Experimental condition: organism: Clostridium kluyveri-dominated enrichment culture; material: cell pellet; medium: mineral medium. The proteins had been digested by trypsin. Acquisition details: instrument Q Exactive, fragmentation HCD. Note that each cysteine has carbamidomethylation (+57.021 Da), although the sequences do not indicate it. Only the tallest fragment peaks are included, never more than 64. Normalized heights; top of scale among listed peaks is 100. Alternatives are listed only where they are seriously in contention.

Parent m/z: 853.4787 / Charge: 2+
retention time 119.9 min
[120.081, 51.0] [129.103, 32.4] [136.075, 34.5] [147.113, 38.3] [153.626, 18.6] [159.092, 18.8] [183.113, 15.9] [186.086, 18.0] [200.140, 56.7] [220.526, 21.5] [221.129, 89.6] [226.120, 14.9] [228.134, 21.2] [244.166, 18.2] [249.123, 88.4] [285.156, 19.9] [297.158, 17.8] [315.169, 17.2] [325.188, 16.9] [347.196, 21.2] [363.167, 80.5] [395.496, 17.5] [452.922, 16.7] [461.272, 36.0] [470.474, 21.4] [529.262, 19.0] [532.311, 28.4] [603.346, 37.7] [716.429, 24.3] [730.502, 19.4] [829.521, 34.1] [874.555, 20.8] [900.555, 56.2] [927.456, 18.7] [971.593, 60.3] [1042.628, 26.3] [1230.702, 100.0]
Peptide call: TFNISTAAAIIAASAGVK
Probability correct: 99%
Other candidates: none in contention
Modified residues: none
Formula: C76H128N20O24
Theoretical neutral mass: 1704.9410 Da
Mass error: +1.1 ppm
Neutral mass: 1704.943 Da
Stretches of unproven order: T1-F2, S5-T6, S14-V17
Labelled peaks:
- immonium F, 120.081
- y1-H2O, 129.103
- y1, 147.113
- NI-CO internal, 200.140
- a2, 221.129
- NI internal, 228.134
- b2, 249.123
- NIS-H2O internal, 297.158
- NIS internal, 315.169
- b3, 363.167
- y5, 461.272
- y6, 532.311
- y7, 603.346
- y8, 716.429
- y9, 829.521
- y10, 900.555
- y11, 971.593
- y12, 1042.628
- y14, 1230.702